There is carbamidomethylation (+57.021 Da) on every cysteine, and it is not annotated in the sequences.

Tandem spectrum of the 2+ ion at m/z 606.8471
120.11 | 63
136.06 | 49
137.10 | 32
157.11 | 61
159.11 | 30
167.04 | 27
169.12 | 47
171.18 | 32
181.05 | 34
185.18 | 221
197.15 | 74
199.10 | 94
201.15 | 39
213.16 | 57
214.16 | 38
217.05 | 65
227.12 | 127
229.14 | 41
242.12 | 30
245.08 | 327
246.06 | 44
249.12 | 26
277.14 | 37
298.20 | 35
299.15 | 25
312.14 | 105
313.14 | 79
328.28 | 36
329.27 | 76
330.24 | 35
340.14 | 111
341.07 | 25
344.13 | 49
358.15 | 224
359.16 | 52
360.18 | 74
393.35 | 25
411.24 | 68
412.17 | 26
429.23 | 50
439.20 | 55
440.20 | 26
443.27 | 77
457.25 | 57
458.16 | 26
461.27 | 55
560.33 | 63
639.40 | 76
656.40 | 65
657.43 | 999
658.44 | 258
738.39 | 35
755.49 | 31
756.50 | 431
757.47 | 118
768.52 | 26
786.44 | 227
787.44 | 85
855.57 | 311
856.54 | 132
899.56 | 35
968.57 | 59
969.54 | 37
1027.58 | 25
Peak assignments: 185.18 = y1+ +R(+10.01), 298.20 = y2+ +L, 461.27 = y3+ +Y, 560.33 = y4+ +V, 657.43 = y5+ +P, 329.27 = y5++, 756.50 = y6+ +V, 855.57 = y7+ +V, 968.57 = y8+ +I, 245.08 = b2+ +ED, 358.15 = b3+ +I, 457.25 = b4+ +V, 443.27 = y3-H2O+, 639.40 = y5-H2O+, 227.12 = b2-H2O+, 340.14 = b3-H2O+, 439.20 = b4-H2O+, 217.05 = a2+, 429.23 = a4+, 136.06 = Imm-Y, 359.16 = b3+ 13C, 658.44 = y5+ 13C, 757.47 = y6+ 13C, 856.54 = y7+ 13C, 969.54 = y8+ 13C
Candidates:
  EDIVVPVYLR(+10.01) 99%
Modifications: a heavy SILAC label on R10
Elemental formula: C50[13C]6H91N9[15N]4O16
Error: +0.6 ppm
Cleavages seen: 8 of 9
From protein: Ubiquitin carboxyl-terminal hydrolase 11 (USP11, P51784)
Residues: 586-595
Neutral mass: 1211.680 Da
Order not shown by the fragments: E1-D2

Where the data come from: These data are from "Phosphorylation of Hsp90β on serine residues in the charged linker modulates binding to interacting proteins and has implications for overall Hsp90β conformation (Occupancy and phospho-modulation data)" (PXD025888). The origin of the sample is Homo sapiens. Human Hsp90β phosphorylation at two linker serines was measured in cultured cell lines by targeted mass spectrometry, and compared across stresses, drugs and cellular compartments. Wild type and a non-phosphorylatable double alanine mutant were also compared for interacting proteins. The measurements were made on Orbitrap Fusion. Fragments were measured at unit resolution, so match them within 0.5 m/z.